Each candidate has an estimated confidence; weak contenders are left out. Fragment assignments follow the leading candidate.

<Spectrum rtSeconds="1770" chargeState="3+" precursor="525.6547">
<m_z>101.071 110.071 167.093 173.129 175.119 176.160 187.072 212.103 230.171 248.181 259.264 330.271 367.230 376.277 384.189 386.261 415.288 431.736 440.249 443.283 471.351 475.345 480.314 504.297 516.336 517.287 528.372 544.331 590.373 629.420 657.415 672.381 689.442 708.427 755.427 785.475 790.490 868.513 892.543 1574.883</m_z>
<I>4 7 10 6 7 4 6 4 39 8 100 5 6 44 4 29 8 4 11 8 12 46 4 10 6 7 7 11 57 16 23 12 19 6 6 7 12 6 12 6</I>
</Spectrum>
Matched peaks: immonium Q = 101.071 | cleaved tag = 230.171 | y1 = 376.277 | b2 = 471.351 | y2 = 475.345 | b3 = 528.372 | int(K(tmt)GE) = 544.331 | y3 = 590.373 | a4 = 629.420 | b4 = 657.415 | y4 = 689.442 | b5 = 785.475 | y5 = 790.490 | b6-H2O = 868.513
Best candidate: IK(tmt)GEQTVDVK(tmt)
Assignment confidence: almost certain, 99%
Other contenders: n/a
PTMs: a TMT 6/10/11-plex tag on K2 and a TMT 6/10/11-plex tag on K10
Formula: C64[13C]8H125N15[15N]2O21
Error: -1.4 ppm
Bonds covered: 8 of 9
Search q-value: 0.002
Protein: Putative efflux system component YhbJ (yhbJ, O31593)
Taxon: Bacillus subtilis

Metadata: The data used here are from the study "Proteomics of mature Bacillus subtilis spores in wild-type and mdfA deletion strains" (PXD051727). The biological source of the sample is Bacillus subtilis PY79. Sample details: strain: PY79; material: mature spores; extract: high pH reversed-phase peptide fraction; fraction: 3. Proteins were digested with trypsin. For these measurements the instrument was Orbitrap Fusion.